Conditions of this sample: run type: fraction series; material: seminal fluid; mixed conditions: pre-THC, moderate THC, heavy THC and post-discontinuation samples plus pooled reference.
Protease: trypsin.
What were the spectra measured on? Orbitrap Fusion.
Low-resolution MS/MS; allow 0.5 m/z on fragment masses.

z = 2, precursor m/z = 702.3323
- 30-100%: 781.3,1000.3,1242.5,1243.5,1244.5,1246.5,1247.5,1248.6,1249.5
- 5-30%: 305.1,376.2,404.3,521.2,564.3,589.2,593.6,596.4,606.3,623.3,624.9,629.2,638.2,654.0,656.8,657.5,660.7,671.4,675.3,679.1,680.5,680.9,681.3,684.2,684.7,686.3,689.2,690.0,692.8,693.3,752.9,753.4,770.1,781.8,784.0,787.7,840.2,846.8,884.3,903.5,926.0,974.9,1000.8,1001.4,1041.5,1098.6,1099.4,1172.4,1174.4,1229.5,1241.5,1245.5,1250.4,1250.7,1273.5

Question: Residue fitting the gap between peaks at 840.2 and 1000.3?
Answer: The residue matching the gap of 160.1 is cysteine (C) with carbamidomethylation, residue mass 160.0.

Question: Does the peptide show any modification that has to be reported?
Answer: Yes. Modification entry: a TMTpro tag on the N-terminus, carbamidomethylation on C2 and carbamidomethylation on C4.

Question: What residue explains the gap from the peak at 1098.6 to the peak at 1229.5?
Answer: The step is 130.9; methionine (M) has residue mass 131.0 and matches it.

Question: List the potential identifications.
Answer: {"[TMTpro]-VC[Carbamidomethyl]GC[Carbamidomethyl]PYGMR": 0.99}

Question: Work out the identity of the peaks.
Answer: y5 623.3 | y7 +GC[Carbamidomethyl] 840.2 | y8 +C[Carbamidomethyl] 1000.3 | b1 +[TMTpro]-V 404.3 | b2 +C[Carbamidomethyl] 564.3 | b4 +GC[Carbamidomethyl] 781.3 | b6 +PY 1041.5 | b7 +G 1098.6 | b8 +M 1229.5 | y5-17 606.3 | a1 376.2 | a4 753.4 | parent-18^2 693.3

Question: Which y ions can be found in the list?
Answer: y5, y7 and y8.

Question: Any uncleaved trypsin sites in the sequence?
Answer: It has none.

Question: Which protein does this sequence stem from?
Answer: Low-density lipoprotein receptor-related protein 2 (LRP2, A0A5F8ALS4), residues 997 to 1005; it is shared, with other genes numbering 1.

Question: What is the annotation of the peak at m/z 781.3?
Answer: Ion: b4. m/z: 781.3. Corresponds to the first 4 residues (VCGC), charge 1+.